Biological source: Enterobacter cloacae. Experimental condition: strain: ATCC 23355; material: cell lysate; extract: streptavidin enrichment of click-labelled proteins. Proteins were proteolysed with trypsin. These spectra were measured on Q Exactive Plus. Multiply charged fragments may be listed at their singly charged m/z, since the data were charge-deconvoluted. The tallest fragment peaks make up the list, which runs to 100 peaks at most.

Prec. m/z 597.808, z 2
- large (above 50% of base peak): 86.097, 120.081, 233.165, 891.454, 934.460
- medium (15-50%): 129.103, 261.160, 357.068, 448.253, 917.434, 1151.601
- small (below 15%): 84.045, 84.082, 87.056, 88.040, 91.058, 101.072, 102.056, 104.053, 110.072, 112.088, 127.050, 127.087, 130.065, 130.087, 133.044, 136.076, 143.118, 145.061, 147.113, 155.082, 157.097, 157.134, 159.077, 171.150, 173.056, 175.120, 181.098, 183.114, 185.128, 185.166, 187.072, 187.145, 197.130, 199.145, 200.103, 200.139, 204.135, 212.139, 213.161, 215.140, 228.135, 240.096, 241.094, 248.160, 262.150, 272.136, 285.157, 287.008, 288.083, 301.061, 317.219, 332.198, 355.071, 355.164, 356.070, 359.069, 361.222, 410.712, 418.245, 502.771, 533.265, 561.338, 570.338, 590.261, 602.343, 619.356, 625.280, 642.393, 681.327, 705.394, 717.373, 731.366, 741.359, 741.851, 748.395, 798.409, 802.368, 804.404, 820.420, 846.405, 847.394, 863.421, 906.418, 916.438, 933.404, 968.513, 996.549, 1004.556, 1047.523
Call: FIADEK[Carbamyl]SVSR (90%)
Mods: carbamylation on K6
Formula: C51H83N15O18
Matched intensity: 53%
Bond coverage: 8 of 9
Peak labels: [(84.045, "imm(E-H2O)"), (86.097, "imm(L/I)"), (88.040, "imm(D)"), (102.056, "imm(E)"), (112.088, "imm(R-NH3)"), (120.081, "imm(F)"), (157.134, "internal-IA-CO"), (159.077, "internal-AD-CO"), (175.120, "y(1)"), (185.128, "internal-IA"), (187.072, "internal-AD"), (233.165, "a(2)"), (261.160, "b(2)"), (262.150, "y(2)"), (332.198, "b(3)"), (361.222, "y(3)"), (448.253, "y(4)"), (619.356, "y(5)"), (731.366, "y(6)-NH3"), (748.395, "y(6)"), (846.405, "y(7)-NH3"), (863.421, "y(7)"), (916.438, "b(8)-NH3"), (917.434, "y(8)-NH3"), (934.460, "y(8)")]